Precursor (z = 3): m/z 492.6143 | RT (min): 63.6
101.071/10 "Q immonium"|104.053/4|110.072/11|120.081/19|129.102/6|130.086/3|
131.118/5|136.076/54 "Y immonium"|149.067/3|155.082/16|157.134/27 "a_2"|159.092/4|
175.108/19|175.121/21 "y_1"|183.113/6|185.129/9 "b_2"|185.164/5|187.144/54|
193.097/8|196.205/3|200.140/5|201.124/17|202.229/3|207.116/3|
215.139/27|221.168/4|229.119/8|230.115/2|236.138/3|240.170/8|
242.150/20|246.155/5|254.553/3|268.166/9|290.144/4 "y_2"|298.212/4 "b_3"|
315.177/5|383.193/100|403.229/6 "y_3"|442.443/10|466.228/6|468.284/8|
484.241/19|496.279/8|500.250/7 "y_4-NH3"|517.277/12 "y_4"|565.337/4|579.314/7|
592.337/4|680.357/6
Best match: AILQVLTGYNIDR
Confidence in the match: 99%
PTMs: none | Chemical formula: C66H110N18O20 | Monoisotopic mass: 1474.8144 Da | Error: +4.5 ppm | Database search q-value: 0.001 | Order not fixed by the main ion series: A1-I2, Q4-Y9

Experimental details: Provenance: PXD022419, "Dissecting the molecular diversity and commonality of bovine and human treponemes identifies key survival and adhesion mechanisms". Conditions of this sample: material: cell pellet. Digestion of the proteins employed trypsin. These spectra were measured on Q Exactive.